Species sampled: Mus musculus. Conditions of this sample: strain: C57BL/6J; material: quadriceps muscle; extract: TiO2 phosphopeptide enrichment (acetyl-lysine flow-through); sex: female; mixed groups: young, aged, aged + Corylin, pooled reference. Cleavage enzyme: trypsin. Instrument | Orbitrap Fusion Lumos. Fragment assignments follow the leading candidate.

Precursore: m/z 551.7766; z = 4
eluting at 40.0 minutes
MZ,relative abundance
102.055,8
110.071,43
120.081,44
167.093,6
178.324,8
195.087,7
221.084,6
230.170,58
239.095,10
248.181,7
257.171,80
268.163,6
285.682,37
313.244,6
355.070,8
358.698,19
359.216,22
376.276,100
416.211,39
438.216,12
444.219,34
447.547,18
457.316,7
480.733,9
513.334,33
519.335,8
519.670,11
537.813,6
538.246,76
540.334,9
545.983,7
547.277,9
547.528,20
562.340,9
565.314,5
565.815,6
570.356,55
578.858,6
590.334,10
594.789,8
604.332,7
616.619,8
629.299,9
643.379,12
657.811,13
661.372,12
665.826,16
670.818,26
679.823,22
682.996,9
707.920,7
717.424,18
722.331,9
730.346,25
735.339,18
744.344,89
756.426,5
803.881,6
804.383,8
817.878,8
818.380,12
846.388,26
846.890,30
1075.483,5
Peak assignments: 102.055 = Imm-E, 110.071 = Imm-H, 120.081 = Imm-F, 167.093 = int GH-CO, 195.087 = int GH, 230.170 = intact tag, 257.171 = y2 2+, 285.682 = y3 2+, 358.698 = b5 2+, 359.216 = y4 2+, 376.276 = y1, 416.211 = b6 2+, 480.733 = b7 2+, 513.334 = y2, 538.246 = b8 2+, 547.277 = precursor-H2O 4+, 547.528 = precursor-NH3 4+, 565.314 = y8 2+, 565.815 = y8 2+ 13C, 570.356 = y3, 594.789 = b9 2+, 629.299 = b10 2+, 670.818 = b11-H2O 2+, 679.823 = b11 2+, 717.424 = y4, 735.339 = b12-H2O 2+, 744.344 = b12 2+, 817.878 = b13 2+, 818.380 = b13 2+ 13C, 846.388 = b14 2+, 846.890 = b14 2+ 13C, 1075.483 = b8
Best match: (tmt)-ASRGDDEDIS(-h2o)TEFGHK(tmt)
Est. probability: 0.85
Lower-ranked matches: (tmt)-ASRGDDEDIST(-h2o)EFGHK(tmt) [0.05]
Elemental formula: C88[13C]8H148N24[15N]2O33 | Monoisotopic mass: 2203.0911 Da | Bond coverage: 11 of 15